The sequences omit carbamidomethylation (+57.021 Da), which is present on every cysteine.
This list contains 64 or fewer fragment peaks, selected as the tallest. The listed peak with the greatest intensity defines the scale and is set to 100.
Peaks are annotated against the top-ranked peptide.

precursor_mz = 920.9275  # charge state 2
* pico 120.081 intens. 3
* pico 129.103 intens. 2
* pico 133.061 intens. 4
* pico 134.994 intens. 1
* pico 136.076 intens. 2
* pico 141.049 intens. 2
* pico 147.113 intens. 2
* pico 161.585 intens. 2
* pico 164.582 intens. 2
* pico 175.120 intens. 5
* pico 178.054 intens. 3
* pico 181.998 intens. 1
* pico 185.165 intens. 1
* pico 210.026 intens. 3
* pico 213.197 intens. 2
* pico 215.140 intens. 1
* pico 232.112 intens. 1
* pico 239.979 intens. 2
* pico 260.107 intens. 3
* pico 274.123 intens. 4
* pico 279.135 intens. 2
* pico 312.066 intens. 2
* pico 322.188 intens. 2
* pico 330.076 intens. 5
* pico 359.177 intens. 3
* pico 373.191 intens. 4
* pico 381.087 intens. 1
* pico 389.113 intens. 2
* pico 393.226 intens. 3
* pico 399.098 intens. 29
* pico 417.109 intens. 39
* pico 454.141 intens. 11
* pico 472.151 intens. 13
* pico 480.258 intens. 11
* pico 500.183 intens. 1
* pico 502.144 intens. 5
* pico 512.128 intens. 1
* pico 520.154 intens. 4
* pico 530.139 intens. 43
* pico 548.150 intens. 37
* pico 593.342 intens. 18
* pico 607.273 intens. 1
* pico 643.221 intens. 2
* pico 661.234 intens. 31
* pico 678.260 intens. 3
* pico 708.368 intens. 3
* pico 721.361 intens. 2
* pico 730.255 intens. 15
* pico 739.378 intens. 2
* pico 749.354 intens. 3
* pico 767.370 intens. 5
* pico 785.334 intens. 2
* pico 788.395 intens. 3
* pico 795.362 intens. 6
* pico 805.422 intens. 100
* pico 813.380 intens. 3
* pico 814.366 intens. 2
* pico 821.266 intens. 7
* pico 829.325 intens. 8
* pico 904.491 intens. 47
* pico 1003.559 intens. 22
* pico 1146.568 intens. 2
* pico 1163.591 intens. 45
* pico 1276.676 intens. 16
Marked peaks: y1 175.120 | y2 322.188 | y3 393.226 | y4 480.258 | y5 593.342 | y6 708.368 | y7 805.422 | y8 904.491 | y9 1003.559 | y10 1163.591 | y11 1276.676 | b6 678.260 | y7-NH3 788.395 | y10-NH3 1146.568 | internal CV-CO 232.112 | internal CV 260.107 | internal LC 274.123 | internal CVV 359.177 | internal LCV 373.191 | F immonium 120.081
Potential peptides:
#1 CGESMLCVVPDISAFR	99%
Modified residues: only the fixed ones; Error: +4.7 ppm; Matched intensity: 48%; Protein: Recombining binding protein suppressor of hairless (RBPJ, Q06330); Position in protein: 397-412; Species: Homo sapiens; Precursor neutral mass: 1839.840 Da; Order not fixed by the main ion series: C1-M5

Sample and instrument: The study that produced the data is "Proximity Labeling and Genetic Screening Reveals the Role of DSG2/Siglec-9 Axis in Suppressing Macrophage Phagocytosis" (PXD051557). Sample species: Homo sapiens. Experimental condition: strain: A375 melanoma cell line; material: cells; extract: streptavidin enrichment of biotinylated proteins. The protein sample was treated with trypsin for digestion. Note that the data were acquired on Q Exactive with HCD fragmentation.